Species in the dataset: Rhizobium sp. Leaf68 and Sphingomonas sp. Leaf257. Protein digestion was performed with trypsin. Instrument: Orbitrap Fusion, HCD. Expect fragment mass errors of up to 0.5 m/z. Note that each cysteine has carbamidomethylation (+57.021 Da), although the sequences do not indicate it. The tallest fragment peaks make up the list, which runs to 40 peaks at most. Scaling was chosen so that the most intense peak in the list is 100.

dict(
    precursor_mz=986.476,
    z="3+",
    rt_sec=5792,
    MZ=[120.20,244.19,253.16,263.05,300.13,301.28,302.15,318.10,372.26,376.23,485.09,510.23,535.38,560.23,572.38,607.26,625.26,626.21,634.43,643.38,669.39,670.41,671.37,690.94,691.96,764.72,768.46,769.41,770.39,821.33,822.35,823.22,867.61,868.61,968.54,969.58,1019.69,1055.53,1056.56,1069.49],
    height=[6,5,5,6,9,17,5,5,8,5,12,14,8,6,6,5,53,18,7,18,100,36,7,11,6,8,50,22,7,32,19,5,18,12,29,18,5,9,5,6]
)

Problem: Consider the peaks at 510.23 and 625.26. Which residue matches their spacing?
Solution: The observed gap, 115.03, agrees with the residue mass of aspartate (D), 115.03.

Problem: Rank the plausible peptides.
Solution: HDDAADPVFTDTLELDM[Oxidation]STVVPSLAGPK (prob. 99%)

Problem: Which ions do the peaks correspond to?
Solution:
ion	m/z
F immonium	120.20
y2	244.19
b2	253.16
y3	301.28
y4	372.26
y10^2 or b9^2	485.09
b5	510.23
b10^2	535.38
y6	572.38
b6-18	607.26
b6	625.26
b6+i	626.21
b12^2	643.38
y7	669.39
y7+i	670.41
b13-18^2	690.94
y8	768.46
y8+i	769.41
b8	821.33
b8+i	822.35
y9	867.61
y9+i	868.61
y10	968.54
y10+i	969.58
y11	1055.53
y11+i	1056.56
b10	1069.49